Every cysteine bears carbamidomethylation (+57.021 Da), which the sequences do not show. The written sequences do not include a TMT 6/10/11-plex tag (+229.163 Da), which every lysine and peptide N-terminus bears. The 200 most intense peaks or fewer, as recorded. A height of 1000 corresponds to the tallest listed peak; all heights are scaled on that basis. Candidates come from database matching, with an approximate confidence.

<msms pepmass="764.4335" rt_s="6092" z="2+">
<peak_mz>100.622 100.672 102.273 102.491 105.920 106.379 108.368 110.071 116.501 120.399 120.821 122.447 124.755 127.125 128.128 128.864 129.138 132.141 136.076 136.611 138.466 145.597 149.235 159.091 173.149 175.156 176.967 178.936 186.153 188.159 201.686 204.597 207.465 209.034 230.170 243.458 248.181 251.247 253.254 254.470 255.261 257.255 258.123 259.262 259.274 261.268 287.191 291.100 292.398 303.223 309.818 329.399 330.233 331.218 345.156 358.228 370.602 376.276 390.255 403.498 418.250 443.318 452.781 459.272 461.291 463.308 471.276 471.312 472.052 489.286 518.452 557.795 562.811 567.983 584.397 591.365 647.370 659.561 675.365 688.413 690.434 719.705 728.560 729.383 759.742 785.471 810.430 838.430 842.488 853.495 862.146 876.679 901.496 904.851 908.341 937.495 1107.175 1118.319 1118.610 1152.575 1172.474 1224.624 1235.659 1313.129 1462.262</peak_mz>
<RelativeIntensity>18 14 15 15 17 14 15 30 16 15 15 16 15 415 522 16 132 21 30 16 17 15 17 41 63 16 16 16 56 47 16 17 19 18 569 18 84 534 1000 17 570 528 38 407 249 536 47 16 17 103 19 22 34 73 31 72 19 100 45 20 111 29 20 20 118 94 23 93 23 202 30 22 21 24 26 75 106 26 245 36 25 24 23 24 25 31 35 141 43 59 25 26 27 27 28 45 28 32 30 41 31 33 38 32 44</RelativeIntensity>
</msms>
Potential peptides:
  TSAWYVQSK | 0.99
Elemental formula: C65[13C]8H112N14[15N]2O19
Mass error: +1.7 ppm
Share of listed intensity explained: 37%
Protein match: E3 SUMO-protein ligase RanBP2 (MGAL_10B086143, A0A8B6ERC0)
Residues: 321-329
Protein's organism: Mytilus galloprovincialis
Assignments: 127.125 reporter ion | 128.128 reporter ion | 129.138 reporter ion | 136.076 immonium Y | 159.091 immonium W | 230.170 intact tag | 303.223 a1 | 331.218 b1 | 376.276 y1 | 390.255 a2 | 418.250 b2 | 461.291 a3 | 463.308 y2 | 471.276 b3-H2O | 489.286 b3 | 591.365 y3 | 647.370 a4 | 675.365 b4 | 690.434 y4 | 810.430 a5 | 838.430 b5 | 853.495 y5 | 937.495 b6 | 1152.575 b8

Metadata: Sample from Mytilus galloprovincialis. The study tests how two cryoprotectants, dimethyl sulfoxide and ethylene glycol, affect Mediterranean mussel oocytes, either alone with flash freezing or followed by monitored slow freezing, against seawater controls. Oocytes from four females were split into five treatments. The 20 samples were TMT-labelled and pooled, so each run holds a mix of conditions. The sample: material: oocytes; multiplexed conditions: seawater control, DMSO 1.5 M, ethylene glycol 1.5 M, each cryoprotectant with flash freezing or monitored slow freezing; fraction: 7. The protease used was trypsin. Recorded on LTQ Orbitrap Elite.